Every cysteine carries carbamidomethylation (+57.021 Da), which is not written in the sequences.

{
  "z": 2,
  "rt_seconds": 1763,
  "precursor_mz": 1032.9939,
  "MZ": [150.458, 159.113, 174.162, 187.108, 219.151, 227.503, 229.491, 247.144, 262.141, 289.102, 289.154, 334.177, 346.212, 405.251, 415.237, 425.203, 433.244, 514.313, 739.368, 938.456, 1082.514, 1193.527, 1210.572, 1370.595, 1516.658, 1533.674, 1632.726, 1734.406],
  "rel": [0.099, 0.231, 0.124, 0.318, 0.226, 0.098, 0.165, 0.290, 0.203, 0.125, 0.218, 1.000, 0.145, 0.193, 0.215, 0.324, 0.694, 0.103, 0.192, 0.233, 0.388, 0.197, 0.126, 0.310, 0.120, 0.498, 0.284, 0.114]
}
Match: SVFVVYCQGSAQSNIYDK
How sure: 99%
Elemental formula: C91H137N23O30S; Matched intensity: 86%; Bonds covered: 11 of 17; Residues whose order the peaks leave open: S1-V2, G9-S10, A11-Q12, S13-I15, D17-K18
Annotation: y2 (262.141), y3 (425.203), y6 (739.368), y8 (938.456), y10 (1082.514), y11 (1210.572), y12 (1370.595), y13 (1533.674), y14 (1632.726), b2 (187.108), b3 (334.177), b4 (433.244), y11-NH3 (1193.527), y13-NH3 (1516.658), b4-H2O (415.237), a2 (159.113), a4 (405.251), VF-CO internal (219.151), VF internal (247.144), VFV internal (346.212)

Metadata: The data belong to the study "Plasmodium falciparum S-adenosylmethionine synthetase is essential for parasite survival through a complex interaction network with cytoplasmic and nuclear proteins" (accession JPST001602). The peptides come from proteins digested with trypsin. Fragmentation | HCD.